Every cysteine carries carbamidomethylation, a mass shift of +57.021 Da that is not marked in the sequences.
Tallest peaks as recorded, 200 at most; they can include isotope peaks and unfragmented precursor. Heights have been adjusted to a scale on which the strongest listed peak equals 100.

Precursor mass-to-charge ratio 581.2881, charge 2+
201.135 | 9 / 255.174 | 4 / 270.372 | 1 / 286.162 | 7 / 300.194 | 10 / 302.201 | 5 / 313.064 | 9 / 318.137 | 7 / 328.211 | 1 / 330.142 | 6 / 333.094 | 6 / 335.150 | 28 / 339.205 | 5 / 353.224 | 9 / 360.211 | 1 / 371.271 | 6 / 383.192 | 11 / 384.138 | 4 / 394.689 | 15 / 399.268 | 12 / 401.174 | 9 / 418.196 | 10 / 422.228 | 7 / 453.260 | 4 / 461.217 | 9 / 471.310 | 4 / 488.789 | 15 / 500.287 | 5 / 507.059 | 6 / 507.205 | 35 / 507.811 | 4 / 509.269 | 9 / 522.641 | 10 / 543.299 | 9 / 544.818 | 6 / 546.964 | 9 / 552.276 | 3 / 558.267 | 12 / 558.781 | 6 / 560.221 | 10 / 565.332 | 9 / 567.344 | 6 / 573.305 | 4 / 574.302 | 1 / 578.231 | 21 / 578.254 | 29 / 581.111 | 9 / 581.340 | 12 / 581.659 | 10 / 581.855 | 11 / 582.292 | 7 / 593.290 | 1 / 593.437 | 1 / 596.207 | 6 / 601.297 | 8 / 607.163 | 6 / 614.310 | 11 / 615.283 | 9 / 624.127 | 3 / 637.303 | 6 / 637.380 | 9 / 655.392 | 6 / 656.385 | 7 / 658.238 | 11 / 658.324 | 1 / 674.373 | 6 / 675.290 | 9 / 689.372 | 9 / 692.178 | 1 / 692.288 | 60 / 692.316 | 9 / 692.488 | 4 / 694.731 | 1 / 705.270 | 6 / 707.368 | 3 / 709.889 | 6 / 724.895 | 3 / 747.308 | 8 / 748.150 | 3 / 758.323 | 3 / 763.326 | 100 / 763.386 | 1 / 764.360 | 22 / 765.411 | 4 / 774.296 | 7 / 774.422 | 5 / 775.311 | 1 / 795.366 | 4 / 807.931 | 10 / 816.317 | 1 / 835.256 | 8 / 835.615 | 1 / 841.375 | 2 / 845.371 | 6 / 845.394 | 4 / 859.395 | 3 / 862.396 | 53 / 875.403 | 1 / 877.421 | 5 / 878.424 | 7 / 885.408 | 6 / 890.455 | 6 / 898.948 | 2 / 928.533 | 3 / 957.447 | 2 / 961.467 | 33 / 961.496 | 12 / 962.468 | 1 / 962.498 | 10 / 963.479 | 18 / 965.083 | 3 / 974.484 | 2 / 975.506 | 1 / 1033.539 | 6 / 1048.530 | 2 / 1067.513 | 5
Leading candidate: SLVVANAGDCR
Match confidence: 0.99
Could also be: nothing close
Molecular formula: C46H80N16O17S
Calculated monoisotopic mass: 1160.5608 Da
Mass error: +0.7 ppm
Bonds covered: 5 of 10
Protein: Probable protein phosphatase 2C 22 (At2g25620, Q9SLA1)
Position in protein: 202-212
Order not shown by the fragments: S1-L2, N6-A7, G8-R11
Labelled peaks:
y7: 763.33
y6: 692.29
y8: 862.40
y4: 507.21
y9: 961.47
b4: 399.27
b3: 300.19
b7-18: 637.38
internal GDC: 333.09
y8-17: 845.37
a4: 371.27
b7: 655.39
y9 iso1: 962.47

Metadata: The sample comes from Arabidopsis thaliana. Seedling proteins extracted in sucrose/Tris buffer, anti-GFP magnetic bead immunoprecipitation, DTT reduction, iodoacetamide alkylation, trypsin digestion; Easy-nLC 1200 coupled to timsTOF Pro LC-MS/MS. Recorded for this sample: material: seedlings; time: 10 days; extract: anti-GFP immunoprecipitation. Digestion protease: trypsin. Fragmentation was carried out by CID, with timsTOF Pro as the instrument.